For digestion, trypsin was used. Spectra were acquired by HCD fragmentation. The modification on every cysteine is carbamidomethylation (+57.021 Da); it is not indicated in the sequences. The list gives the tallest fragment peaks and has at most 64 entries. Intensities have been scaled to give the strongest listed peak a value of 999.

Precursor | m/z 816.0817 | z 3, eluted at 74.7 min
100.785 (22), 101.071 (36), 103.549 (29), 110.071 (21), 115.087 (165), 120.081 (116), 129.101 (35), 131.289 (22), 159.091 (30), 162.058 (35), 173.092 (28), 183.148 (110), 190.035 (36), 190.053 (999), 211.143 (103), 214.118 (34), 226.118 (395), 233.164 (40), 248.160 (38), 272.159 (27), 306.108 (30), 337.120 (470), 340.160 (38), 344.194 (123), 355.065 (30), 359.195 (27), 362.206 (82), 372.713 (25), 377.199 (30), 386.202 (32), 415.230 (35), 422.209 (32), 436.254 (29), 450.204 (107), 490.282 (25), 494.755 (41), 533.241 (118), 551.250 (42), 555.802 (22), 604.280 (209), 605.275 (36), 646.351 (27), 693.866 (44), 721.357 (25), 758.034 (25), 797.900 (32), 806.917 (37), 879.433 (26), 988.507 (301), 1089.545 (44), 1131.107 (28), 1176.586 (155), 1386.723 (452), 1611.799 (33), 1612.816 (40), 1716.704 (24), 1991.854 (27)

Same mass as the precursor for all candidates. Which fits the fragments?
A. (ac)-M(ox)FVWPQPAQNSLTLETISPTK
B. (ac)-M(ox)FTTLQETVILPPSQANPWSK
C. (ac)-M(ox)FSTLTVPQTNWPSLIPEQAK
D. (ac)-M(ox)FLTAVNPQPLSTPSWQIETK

D. Totals of matched b and y ions: 3 for A, 2 for B, 2 for C and 14 for D.

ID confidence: secure, 99%
What each peak is:
101.071 → Imm-Q
120.081 → Imm-F
129.101 → y1-H2O
159.091 → Imm-W
162.058 → a1
173.092 → int. TA
183.148 → int. PL-CO
190.053 → b1
211.143 → int. PL
214.118 → int. VN
226.118 → int. PQ
248.160 → y2
272.159 → int. TAV
337.120 → b2
340.160 → int. NPQ
344.194 → int. FLT-H2O
359.195 → y3-H2O
362.206 → int. FLT
377.199 → y3
386.202 → int. TAVN
422.209 → a3
436.254 → int. PQPL
450.204 → b3
490.282 → y4
494.755 → y8^2+
533.241 → b4-H2O
551.250 → b4
604.280 → b5-H2O
693.866 → y12^2+
721.357 → b6
797.900 → y14-NH3^2+
988.507 → y8
1089.545 → y9
1176.586 → y10
1386.723 → y12